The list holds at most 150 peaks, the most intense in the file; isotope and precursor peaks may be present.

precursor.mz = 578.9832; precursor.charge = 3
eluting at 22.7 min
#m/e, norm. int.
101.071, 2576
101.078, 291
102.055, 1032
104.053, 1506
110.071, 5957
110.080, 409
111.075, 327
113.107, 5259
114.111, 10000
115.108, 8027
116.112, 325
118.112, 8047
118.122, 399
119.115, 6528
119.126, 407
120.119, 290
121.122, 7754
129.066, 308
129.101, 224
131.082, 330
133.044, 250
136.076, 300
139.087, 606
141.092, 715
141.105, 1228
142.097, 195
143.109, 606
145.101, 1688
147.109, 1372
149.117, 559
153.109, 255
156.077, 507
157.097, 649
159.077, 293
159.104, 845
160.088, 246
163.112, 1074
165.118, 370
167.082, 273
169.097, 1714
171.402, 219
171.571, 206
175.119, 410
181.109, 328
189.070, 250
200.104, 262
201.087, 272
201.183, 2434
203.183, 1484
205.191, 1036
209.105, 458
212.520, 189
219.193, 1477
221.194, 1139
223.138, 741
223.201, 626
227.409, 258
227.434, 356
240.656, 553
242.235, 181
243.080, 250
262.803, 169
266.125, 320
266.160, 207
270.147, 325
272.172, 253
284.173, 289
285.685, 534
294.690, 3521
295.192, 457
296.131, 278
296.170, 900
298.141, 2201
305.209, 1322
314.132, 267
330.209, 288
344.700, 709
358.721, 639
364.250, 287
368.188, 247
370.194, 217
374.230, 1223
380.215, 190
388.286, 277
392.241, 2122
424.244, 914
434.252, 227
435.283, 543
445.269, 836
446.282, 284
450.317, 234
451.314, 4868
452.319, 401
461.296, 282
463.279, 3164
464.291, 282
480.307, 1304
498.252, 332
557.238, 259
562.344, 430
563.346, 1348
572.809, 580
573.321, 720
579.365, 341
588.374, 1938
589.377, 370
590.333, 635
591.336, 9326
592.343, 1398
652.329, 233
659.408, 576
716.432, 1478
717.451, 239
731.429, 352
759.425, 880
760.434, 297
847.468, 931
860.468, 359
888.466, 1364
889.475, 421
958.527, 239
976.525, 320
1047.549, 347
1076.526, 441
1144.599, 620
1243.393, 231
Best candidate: (itraq8)-SAQPAEMGAHK(itraq8) [very strong, 99%]
Modified residues: an iTRAQ 8-plex tag on the N-terminus and an iTRAQ 8-plex tag on K11; Calculated monoisotopic mass: 1733.9344 Da; Matched intensity: 72%; Bonds covered: 10 of 10; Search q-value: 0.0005; Source protein: Interferon regulatory factor 2 binding protein 2 (IRF2BP2, A0A452E944); Protein positions: 227-237; Taxon: Capra hircus; Precursor neutral mass: 1733.928 Da; Termini: one end was not made by the enzyme; Residues the ladder does not order: none
Interpreted peaks: 101.071 (Imm-Q) | 102.055 (Imm-E) | 104.053 (Imm-M) | 110.071 (Imm-H) | 111.075 (Imm-H isotope) | 113.107 (reporter) | 114.111 (reporter) | 115.108 (reporter) | 116.112 (reporter) | 118.112 (reporter) | 118.122 (reporter) | 119.115 (reporter) | 120.119 (reporter) | 121.122 (reporter) | 129.066 (int GA) | 169.097 (int PA) | 200.104 (int AQ) | 201.087 (int AE) | 266.125 (int GAH) | 294.690 (y2^2+) | 295.192 (y2^2+ isotope) | 305.209 (whole tag) | 330.209 (y3^2+) | 358.721 (y4^2+) | 364.250 (a1) | 368.188 (int AQPA) | 392.241 (b1) | 424.244 (y5^2+) | 435.283 (a2) | 445.269 (b2-H2O) | 451.314 (y1) | 452.319 (y1 isotope) | 463.279 (b2) | 557.238 (int PAEMGA) | 563.346 (a3) | 572.809 (y8^2+) | 573.321 (b3-H2O) | 588.374 (y2) | 589.377 (y2 isotope) | 591.336 (b3) | 592.343 (b3 isotope) | 659.408 (y3) | 716.432 (y4) | 731.429 (a5) | 759.425 (b5) | 760.434 (b5 isotope) | 847.468 (y5) | 860.468 (a6) | 888.466 (b6) | 889.475 (b6 isotope) | 1047.549 (y7) | 1076.526 (b8) | 1144.599 (y8)

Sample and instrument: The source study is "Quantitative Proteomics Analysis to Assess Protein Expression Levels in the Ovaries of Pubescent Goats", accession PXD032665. Sample: Capra hircus. The sample: strain: Anhui white goat; material: ovary; itraq mix: prepubertal and pubertal ovaries. Peptides were produced with trypsin as the protease. The measurements were made on Q Exactive HF.